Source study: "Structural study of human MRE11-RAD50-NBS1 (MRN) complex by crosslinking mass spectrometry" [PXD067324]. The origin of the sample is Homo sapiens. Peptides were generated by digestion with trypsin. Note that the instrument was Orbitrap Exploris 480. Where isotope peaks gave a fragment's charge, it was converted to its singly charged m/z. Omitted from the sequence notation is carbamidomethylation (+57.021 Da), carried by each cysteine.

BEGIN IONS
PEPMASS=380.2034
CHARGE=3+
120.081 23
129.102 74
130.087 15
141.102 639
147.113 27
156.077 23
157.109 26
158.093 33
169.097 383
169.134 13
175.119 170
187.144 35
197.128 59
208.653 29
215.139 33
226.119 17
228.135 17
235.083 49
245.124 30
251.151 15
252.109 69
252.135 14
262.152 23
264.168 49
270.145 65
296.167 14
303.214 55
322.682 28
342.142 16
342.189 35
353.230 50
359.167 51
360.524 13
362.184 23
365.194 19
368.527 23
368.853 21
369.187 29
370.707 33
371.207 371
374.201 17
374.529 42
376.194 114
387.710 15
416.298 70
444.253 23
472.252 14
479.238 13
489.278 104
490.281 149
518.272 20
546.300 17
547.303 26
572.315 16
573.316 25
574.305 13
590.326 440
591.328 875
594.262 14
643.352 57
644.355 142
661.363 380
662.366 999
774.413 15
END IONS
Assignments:
ion	m/z
y1 +R	175.119
y2 +K	303.214
y3 +L	416.298
y3²⁺	208.653
y6 +NN[+0.9840]E	774.413
y6²⁺	387.710
y7²⁺ +I	444.253
y8³⁺ +H	342.189
b2 +NH	252.109
b3 +I	365.194
b4 +N	479.238
b5 +N[+0.9840]	594.262
y1-H2O	157.109
y1-NH3	158.093
y4-H2O²⁺	264.168
b2-NH3	235.083
parent-H2O³⁺	374.201
parent-NH3³⁺	374.529
Rank 1: NHINN[+0.9840]ELKR
Estimated probability: 80%
Not ruled out: NHIN[+0.9840]NELKR [5%]
Too few site-determining ions to place the modification firmly.
Organism: Homo sapiens | Precursor neutral mass: 1137.588 Da